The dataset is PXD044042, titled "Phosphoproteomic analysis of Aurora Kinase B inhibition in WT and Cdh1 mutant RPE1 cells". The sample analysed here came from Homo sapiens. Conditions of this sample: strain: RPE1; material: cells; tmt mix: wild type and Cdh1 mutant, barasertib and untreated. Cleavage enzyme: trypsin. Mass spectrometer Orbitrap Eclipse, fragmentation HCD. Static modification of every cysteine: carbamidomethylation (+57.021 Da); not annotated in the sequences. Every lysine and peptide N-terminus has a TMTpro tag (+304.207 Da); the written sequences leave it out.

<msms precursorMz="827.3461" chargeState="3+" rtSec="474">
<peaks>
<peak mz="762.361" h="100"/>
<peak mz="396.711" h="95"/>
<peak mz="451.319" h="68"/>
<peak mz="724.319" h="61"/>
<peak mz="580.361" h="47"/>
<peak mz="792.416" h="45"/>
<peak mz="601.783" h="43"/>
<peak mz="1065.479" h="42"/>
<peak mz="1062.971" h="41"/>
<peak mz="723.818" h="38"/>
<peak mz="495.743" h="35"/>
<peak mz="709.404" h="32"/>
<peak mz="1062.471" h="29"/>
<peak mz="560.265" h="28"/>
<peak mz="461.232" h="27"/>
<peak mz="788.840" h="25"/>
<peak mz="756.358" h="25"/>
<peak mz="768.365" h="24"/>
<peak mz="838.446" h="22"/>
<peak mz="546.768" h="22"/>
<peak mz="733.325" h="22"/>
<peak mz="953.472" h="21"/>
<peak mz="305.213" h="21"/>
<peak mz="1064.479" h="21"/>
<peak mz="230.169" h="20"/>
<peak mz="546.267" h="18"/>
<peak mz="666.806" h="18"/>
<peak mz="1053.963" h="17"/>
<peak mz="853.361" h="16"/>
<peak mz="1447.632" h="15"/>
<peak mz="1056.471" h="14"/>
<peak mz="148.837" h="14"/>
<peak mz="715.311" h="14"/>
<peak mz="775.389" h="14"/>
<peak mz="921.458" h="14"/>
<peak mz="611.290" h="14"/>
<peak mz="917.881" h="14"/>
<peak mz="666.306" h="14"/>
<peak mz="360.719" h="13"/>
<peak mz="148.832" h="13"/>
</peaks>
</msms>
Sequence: RSEDES[+79.9663]ET[+79.9663]EDEEEK (very high)
PTMs: phosphorylation on S6 and phosphorylation on T8 | Formula: C81[13C]14H154N20[15N]4O48P2 | Share of listed intensity explained: 44% | Protein match: DNA replication licensing factor MCM3 (MCM3, P25205) | Taxon: Homo sapiens | Neutral mass: 2479.016 Da | Order not fixed by the main ion series: R1-D4, S6-E9
Annotated peaks:
m/z 396.71: b4 2+
m/z 451.32: y1
m/z 580.36: y2
m/z 792.42: b4
m/z 1065.48: y6-NH3
m/z 495.74: b6-H3PO4 2+
m/z 709.40: y3
m/z 560.27: b7-H3PO4 2+
m/z 461.23: b5 2+
m/z 838.45: y4
m/z 953.47: y5
m/z 305.21: intact tag
m/z 775.39: b4-NH3
m/z 921.46: b5